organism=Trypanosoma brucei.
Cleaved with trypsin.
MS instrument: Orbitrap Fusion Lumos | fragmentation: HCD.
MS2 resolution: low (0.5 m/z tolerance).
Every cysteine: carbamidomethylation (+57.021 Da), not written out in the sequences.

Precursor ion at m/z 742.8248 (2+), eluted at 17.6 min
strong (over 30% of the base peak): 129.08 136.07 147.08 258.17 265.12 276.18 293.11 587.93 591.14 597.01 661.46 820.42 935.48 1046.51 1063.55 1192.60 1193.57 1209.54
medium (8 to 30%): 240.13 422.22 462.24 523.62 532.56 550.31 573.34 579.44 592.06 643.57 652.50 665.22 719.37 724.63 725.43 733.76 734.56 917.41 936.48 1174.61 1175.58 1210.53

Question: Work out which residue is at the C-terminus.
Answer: Lysine, i.e. K.

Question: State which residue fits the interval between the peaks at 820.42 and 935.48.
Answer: The observed gap, 115.06, agrees with the residue mass of aspartate (D), 115.03.

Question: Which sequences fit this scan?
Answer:
- YEEQDTKEADEK | 99%

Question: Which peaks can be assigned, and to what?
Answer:
ion	m/z
y1-H2O	129.08
y1	147.08
y2-H2O	258.17
a2	265.12
y2	276.18
b2	293.11
b3	422.22
y4	462.24
y9(2+)	532.56
b4	550.31
y5-H2O	573.34
y5	591.14
y10(2+)	597.01
y11-H2O(2+)	652.50
y11(2+)	661.46
b5	665.22
y6	719.37
p-H2O(2+)	733.76
y7	820.42
y8-H2O	917.41
y8	935.48
y8 M+1	936.48
y9-NH3	1046.51
y9	1063.55
y10-H2O	1174.61
y10	1192.60
y10 M+1	1193.57
b10	1209.54
b10 M+1	1210.53